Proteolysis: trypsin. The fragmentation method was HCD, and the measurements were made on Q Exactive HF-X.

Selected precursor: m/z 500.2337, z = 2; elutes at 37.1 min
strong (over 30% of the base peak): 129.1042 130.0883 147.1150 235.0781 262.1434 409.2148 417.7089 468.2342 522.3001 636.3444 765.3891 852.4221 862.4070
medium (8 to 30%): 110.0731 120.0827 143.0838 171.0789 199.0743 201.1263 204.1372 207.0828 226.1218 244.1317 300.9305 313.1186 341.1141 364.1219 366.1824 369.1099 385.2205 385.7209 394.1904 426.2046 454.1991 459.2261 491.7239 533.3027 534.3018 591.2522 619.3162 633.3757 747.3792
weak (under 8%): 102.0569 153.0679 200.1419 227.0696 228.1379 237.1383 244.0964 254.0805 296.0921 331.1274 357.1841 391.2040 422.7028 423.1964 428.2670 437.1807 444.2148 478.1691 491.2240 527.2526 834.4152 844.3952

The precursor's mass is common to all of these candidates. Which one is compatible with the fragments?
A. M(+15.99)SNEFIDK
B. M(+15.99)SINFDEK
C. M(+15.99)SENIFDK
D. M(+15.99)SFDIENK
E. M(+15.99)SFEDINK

Which one? C, M(+15.99)SENIFDK.

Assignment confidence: 0.99
Annotation:
y1	147.12
y2	262.14
y3	409.21
y4	522.30
y5	636.34
y6	765.39
y7	852.42
b2	235.08
b3	364.12
b4	478.17
b5	591.25
y1-18	129.10
y1-17	130.09
y2-18	244.13
y3-18	391.20
y5-17	619.32
y6-18	747.38
y7-18	834.42
y7-18^2	417.71
b2-64	171.08
b5-64	527.25
a2	207.08
precursor-64^2	468.23
precursor-18^2	491.22
precursor-17^2	491.72
internal NI-28	200.14
internal NI	228.14
internal EN	244.10
internal SEN-18	313.12
internal SEN	331.13
internal ENI	357.18
internal SENI	444.21
imm(E)	102.06
imm(F)	120.08